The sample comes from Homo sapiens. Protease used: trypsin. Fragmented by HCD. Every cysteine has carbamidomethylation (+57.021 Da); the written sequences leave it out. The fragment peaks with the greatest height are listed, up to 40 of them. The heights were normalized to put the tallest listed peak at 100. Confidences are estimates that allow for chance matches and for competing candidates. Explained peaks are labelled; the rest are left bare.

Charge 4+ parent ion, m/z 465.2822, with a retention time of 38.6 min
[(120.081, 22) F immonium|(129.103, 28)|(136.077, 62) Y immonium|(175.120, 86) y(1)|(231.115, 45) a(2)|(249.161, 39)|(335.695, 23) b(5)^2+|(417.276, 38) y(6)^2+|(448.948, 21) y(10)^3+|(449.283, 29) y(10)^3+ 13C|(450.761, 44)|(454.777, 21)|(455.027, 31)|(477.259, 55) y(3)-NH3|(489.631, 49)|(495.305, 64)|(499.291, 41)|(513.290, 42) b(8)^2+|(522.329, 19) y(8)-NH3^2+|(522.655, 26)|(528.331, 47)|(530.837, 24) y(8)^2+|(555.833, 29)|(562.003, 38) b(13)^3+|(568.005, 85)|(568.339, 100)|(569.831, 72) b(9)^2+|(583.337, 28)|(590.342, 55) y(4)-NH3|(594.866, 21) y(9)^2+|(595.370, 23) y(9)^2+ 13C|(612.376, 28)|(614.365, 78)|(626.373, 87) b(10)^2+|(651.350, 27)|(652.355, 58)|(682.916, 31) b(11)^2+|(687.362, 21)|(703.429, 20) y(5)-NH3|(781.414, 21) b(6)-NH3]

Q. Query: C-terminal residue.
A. Residue: arginine (R).

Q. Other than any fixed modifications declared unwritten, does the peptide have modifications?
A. Yes. What should be reported: cyclisation to pyroglutamate on the N-terminus.

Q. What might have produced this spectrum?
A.
#1 [-17.0265]-QFVRRQQVLLLYRR	near certain, 99%

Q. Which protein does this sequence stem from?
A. LYR motif-containing protein 2 (LYRM2, Q9NU23), residues 15 to 28.